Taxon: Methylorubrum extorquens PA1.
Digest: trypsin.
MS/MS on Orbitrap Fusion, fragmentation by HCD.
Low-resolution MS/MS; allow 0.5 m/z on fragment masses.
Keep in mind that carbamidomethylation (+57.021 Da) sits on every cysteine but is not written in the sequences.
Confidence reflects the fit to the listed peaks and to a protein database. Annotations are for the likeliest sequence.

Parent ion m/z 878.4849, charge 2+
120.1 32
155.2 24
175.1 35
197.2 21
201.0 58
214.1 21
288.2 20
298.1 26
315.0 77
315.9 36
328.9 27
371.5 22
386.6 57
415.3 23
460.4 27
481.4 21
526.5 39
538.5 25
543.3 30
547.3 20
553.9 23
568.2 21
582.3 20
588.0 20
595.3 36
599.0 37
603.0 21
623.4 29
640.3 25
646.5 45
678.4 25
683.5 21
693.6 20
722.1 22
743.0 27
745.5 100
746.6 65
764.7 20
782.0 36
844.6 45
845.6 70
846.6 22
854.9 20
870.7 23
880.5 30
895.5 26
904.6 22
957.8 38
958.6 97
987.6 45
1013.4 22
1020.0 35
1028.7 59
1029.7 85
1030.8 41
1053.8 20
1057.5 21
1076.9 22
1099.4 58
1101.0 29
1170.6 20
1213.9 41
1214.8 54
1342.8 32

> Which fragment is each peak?
175.1: y1 +R | 288.2: y2 +I | 460.4: y4 +TA | 547.3: y5 +S | 646.5: y6 +V | 745.5: y7 +V | 844.6: y8 +V | 957.8: y9 +L | 1028.7: y10 +A | 1213.9: y12 +NA | 1342.8: y13 +E | 201.0: b2 +AE | 315.0: b3 +N | 543.3: b5 +VE | 298.1: b3-NH3 | 640.3: b6-NH3 | 895.5: b9-NH3

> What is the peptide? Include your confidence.
AENVENAALVVVSTAIR - very high, 99%

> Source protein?
UDP-N-acetylmuramate--L-alanine ligase (murC, A9VWV4), residues 61 to 77.